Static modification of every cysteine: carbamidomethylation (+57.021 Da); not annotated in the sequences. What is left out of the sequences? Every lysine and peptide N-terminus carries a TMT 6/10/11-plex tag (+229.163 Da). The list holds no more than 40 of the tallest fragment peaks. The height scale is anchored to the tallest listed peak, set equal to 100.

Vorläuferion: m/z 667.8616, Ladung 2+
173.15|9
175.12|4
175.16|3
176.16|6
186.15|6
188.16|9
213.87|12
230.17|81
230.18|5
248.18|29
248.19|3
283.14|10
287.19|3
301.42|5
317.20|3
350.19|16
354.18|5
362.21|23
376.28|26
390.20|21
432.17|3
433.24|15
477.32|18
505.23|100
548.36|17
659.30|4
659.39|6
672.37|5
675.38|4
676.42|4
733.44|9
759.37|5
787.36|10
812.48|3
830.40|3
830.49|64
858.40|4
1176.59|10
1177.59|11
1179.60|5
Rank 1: CDPGQATK (confidence 99%)
Modified residues: only the fixed ones
Elemental formula: C50[13C]8H97N13[15N]2O18S
Theoretical neutral mass: 1333.7066 Da
Mass error: +1.5 ppm
Cleavages seen: 7 of 7
Protein's organism: Mus musculus
Assignments: y1 = 376.28; y2 = 477.32; y3 = 548.36; y4 = 676.42; y5 = 733.44; y6 = 830.49; b1 = 390.20; b2 = 505.23; b4 = 659.30; b5 = 787.36; b6 = 858.40; y4-NH3 = 659.39; y6-H2O = 812.48; a1 = 362.21; a5 = 759.37; a6 = 830.40; internal-PGQ = 283.14; internal-PGQA = 354.18; whole tag = 230.17

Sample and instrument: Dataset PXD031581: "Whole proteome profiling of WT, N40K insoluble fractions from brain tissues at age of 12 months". The sample was obtained from Mus musculus. Experimental condition: run type: fraction series; material: hippocampus; time: 12 months of age; extract: RIPA-insoluble fraction (8 M urea, 2% SDS); tmt mix: wild type and N40K transgenic; fraction: 32. Proteins were subjected to digestion with trypsin. Acquisition details: instrument Q Exactive HF, fragmentation HCD.